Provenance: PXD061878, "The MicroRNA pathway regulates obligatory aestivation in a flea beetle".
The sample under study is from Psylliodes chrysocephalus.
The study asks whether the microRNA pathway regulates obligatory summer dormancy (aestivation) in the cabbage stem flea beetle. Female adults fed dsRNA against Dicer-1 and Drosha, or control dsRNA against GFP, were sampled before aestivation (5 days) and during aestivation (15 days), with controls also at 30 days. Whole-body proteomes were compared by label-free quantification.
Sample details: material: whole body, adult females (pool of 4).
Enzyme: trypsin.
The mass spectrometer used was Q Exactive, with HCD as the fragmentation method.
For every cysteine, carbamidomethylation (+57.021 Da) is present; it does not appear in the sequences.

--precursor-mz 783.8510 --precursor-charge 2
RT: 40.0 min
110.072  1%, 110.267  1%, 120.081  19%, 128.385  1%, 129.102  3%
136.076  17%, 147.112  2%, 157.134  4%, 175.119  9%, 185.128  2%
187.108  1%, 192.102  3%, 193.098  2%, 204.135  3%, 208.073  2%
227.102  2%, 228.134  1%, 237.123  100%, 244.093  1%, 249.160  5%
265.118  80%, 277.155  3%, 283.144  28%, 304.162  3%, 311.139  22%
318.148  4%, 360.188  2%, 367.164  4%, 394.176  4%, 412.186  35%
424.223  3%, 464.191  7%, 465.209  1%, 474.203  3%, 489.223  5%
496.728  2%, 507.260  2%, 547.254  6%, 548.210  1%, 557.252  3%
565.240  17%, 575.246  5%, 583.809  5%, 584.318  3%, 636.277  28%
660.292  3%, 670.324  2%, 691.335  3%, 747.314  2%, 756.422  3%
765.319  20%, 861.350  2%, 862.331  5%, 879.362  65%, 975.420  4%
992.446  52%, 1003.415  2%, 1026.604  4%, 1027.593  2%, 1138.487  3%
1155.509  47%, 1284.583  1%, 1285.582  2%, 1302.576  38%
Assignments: 120.081 -> imm F, 136.076 -> imm Y, 175.119 -> y1, 228.134 -> internal LN, 237.123 -> a2, 244.093 -> internal NE, 249.160 -> internal YL-CO, 265.118 -> b2, 277.155 -> internal YL, 283.144 -> internal YF-CO, 304.162 -> y2, 311.139 -> internal YF, 394.176 -> b3-H2O, 412.186 -> b3, 424.223 -> internal FYL, 464.191 -> y3, 474.203 -> internal YFY, 496.728 -> y8^2, 547.254 -> a4, 548.210 -> y4-NH3, 565.240 -> y4, 575.246 -> b4, 636.277 -> y5, 670.324 -> b5-H2O, 747.314 -> y6-H2O, 765.319 -> y6, 861.350 -> y7-H2O, 862.331 -> y7-NH3, 879.362 -> y7, 975.420 -> y8-NH3, 992.446 -> y8, 1138.487 -> y9-NH3, 1155.509 -> y9, 1302.576 -> y10
Leading candidate: TYFYLNEATCER
Reliability: 99%
Theoretical neutral mass: 1565.6820 Da
Precursor mass error: +3.4 ppm
Explained intensity: 89%
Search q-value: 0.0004
From protein: Proline dehydrogenase (PSYICH_LOCUS14308, A0A9P0D8L2)
Protein's organism: Psylliodes chrysocephalus
Measured neutral mass: 1565.687 Da